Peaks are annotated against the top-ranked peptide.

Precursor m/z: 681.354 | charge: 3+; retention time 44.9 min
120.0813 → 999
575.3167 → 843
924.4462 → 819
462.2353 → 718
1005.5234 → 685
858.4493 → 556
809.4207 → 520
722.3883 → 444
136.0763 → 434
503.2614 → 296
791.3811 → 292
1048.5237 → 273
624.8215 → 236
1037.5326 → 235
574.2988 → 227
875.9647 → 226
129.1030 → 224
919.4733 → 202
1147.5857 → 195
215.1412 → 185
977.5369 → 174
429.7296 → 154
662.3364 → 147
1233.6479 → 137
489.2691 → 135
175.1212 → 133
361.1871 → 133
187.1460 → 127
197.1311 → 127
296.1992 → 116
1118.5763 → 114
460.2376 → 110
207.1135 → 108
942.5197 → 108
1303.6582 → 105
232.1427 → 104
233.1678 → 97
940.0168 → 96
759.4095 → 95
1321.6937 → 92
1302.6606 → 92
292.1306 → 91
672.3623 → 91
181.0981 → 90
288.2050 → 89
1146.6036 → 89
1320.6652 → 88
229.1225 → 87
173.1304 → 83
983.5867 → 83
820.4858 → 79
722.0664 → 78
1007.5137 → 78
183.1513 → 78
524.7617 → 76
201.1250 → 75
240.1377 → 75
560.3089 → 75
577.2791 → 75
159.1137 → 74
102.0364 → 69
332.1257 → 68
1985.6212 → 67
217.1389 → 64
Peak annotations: y1 +R at 175.1212, y2 +G at 232.1427, y3 +E at 361.1871, y3 2+ at 181.0981, y4 +T at 462.2353, y5 +L at 575.3167, y6 +F at 722.3883, y7 +S at 809.4207, y8 +D at 924.4462, y9 +L at 1037.5326, y15 2+ at 875.9647, b2 +YQ at 292.1306, b4 +ER at 577.2791, b7 +PLA at 858.4493, b7 2+ at 429.7296, b8 +F at 1005.5234, b8 2+ at 503.2614, b10 +LD at 1233.6479, b11 +S at 1320.6652, b11-H2O at 1302.6606, b11-NH3 at 1303.6582, LT-CO internal at 187.1460, LT-H2O internal at 197.1311, LT internal at 215.1412, imm(F) at 120.0813, imm(Y) at 136.0763
Hits:
1. YQERPLAFLDSFLTEGR | very high
PTMs: none
Formula: C93H140N24O28
Explained intensity: 65%
Bond coverage: 12 of 16
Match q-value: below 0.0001
Source protein: Carbon monoxide dehydrogenase (DEACI_1305, A0A8S0WZ83)
Position in protein: 177-193
Precursor neutral mass: 2041.040 Da
Residues the ladder does not order: Y1-Q2, E3-R4, P5-A7

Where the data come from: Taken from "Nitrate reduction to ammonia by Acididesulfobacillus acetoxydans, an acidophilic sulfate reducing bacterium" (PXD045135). Organism of origin: Acididesulfobacillus acetoxydans. Experimental condition: strain: DSM 29876; material: cells; medium: anoxic basal medium with glycerol and yeast extract; time: mid-exponential phase; treatment: nitrate as electron acceptor (20 mM nitrate). Protein digestion was performed with trypsin. Run on Orbitrap Exploris 480, fragmented with HCD.